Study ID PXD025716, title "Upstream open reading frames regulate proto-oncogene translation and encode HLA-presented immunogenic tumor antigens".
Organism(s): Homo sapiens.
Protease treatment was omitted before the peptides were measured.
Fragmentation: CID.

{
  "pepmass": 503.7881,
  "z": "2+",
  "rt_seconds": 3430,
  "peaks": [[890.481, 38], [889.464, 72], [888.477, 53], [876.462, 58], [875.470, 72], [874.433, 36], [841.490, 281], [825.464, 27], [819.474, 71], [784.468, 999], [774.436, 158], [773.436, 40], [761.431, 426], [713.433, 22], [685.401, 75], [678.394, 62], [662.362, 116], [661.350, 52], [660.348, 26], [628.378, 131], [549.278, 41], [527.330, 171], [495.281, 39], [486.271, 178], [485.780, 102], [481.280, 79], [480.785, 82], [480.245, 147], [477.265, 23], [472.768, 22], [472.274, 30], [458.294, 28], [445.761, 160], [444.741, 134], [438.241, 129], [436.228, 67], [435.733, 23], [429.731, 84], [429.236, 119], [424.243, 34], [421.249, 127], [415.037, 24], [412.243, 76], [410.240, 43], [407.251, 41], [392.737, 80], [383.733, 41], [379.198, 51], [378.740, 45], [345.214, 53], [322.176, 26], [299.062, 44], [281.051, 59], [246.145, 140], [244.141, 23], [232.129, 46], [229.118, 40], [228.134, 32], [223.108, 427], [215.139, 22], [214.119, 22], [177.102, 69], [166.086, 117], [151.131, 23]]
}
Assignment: GRISITGVGF (prob. 0.99)
PTMs: none; Formula: C45H75N13O13; Mass error: +0.9 ppm; Bonds covered: 5 of 9; Protein match: PRELI domain-containing protein 2 (PRELID2, Q8N945); Protein positions: 142-151; Protein's organism: Homo sapiens; Order not shown by the fragments: G1-I5
Peak identities: 166.086 is y1 | 214.119 is int. GVG | 215.139 is int. IT | 223.108 is y2 | 322.176 is y3 | 379.198 is y4 | 383.733 is b8-H2O^2+ | 392.737 is b8^2+ | 412.243 is b9-H2O^2+ | 421.249 is b9^2+ | 480.245 is y5 | 527.330 is b5 | 628.378 is b6 | 685.401 is b7 | 784.468 is b8 | 841.490 is b9